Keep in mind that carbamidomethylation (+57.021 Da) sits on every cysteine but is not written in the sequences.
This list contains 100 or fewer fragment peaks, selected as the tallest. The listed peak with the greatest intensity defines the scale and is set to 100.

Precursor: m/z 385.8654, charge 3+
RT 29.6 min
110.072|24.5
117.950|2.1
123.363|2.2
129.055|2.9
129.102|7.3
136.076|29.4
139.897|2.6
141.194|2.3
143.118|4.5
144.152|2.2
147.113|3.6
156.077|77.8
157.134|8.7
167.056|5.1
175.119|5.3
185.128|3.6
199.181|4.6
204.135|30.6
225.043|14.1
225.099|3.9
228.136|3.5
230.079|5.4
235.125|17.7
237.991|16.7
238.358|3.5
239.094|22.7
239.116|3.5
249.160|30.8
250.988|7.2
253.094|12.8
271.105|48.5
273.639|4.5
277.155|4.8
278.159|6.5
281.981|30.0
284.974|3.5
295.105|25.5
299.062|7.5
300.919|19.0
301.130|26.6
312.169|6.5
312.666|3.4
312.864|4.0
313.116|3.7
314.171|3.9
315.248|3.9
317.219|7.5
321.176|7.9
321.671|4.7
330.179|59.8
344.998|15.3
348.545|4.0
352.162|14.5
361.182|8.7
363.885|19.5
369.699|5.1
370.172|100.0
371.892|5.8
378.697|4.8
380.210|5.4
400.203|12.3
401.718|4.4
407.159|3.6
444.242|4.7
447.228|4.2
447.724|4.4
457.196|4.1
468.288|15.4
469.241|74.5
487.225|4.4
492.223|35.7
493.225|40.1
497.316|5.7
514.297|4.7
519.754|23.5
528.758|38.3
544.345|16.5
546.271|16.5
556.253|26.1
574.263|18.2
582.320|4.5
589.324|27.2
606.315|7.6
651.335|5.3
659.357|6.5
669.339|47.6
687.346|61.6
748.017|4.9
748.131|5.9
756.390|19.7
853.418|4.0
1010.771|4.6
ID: VYHSSLVVDH
Estimated confidence: very strong
Competing matches: n/a
Calculated monoisotopic mass: 1154.5720 Da | Mass error: +2.0 ppm | Matched intensity: 52% | Organism: Homo sapiens | Observed mass: 1154.574 Da | Order not shown by the fragments: none
Identified fragments: 156.077 = y1 | 271.105 = y2 | 370.172 = y3 | 469.241 = y4 | 235.125 = y4^2 | 582.320 = y5 | 756.390 = y7 | 378.697 = y7^2 | 447.228 = y8^2 | 528.758 = y9^2 | 400.203 = b3 | 487.225 = b4 | 574.263 = b5 | 687.346 = b6 | 253.094 = y2-H2O | 352.162 = y3-H2O | 369.699 = y7-H2O^2 | 519.754 = y9-H2O^2 | 556.253 = b5-H2O | 669.339 = b6-H2O | 546.271 = a5 | 225.099 = int HS | 301.130 = int YH | 314.171 = int VVD | 110.072 = immonium H | 136.076 = immonium Y

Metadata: In terms of species, the sample is from Homo sapiens. Spectra were acquired by HCD fragmentation.